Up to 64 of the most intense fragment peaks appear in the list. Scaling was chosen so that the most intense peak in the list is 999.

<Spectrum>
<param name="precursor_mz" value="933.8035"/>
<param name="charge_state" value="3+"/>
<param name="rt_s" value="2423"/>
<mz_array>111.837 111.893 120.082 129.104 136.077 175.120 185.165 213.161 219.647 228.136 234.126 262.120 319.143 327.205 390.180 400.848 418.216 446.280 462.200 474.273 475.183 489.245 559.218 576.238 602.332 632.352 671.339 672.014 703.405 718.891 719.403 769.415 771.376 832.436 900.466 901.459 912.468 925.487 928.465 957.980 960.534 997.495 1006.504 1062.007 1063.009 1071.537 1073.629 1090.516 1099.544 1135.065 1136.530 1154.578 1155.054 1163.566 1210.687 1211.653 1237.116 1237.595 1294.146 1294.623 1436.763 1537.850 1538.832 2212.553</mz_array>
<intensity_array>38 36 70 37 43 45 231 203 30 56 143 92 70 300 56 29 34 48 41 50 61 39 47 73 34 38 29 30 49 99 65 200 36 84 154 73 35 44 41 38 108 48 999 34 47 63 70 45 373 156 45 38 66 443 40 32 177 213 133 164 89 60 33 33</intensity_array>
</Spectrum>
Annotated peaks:
m/z 175.120: y1
m/z 632.352: y6
m/z 703.405: y7
m/z 832.436: y8
m/z 960.534: y9
m/z 1073.629: y10
m/z 1210.687: y11
m/z 1436.763: y13
m/z 718.891: y13++
m/z 1537.850: y14
m/z 769.415: y14++
m/z 900.466: y16++
m/z 957.980: y17++
m/z 1006.504: y18++
m/z 1099.544: y20++
m/z 1135.065: y21++
m/z 1163.566: y22++
m/z 1237.116: y23++
m/z 1294.146: y24++
m/z 213.161: b2
m/z 327.205: b3
m/z 474.273: b4
m/z 602.332: b6
m/z 997.495: y18-H2O++
m/z 1062.007: y19-H2O++
m/z 1090.516: y20-H2O++
m/z 1154.578: y22-H2O++
m/z 1155.054: y22-NH3++
m/z 771.376: b8-NH3
m/z 185.165: a2
m/z 446.280: a4
m/z 228.136: internal IN
m/z 234.126: internal NF-CO
m/z 262.120: internal NF
m/z 319.143: internal NFG
m/z 390.180: internal NFGA
m/z 475.183: internal PDFD
m/z 120.082: immonium F
First choice: VINFGAGEPDFDTPEHIKEAAMAAIR
How sure: very strong, 99%
Alternatives: none
Chemical formula: C124H191N33O39S | Precursor error: +6.7 ppm | Cleavages seen: 17 of 25 | Protein match: Aminotransferase (SAMN02745219_00479, A0A1M6BQT0) | Residues whose order the peaks leave open: V1-I2, G7-E8, F11-D12, P14-E15, A21-I25

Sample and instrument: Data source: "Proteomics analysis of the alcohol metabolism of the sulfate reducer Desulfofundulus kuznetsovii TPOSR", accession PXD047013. The specimen is from Desulfofundulus sp. TPOSR. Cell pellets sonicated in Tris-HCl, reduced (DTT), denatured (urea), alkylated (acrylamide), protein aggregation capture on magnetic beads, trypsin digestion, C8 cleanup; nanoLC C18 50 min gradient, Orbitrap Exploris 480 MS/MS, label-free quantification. Sample details: strain: TPOSR (DSM 110707); genome: GCF_011393055.1; material: cells; treatment: lactate (20 mM) as electron donor; time: mid-exponential phase. Digestion of the proteins employed trypsin. Tandem mass spectra were obtained on Orbitrap Exploris 480 by means of HCD fragmentation.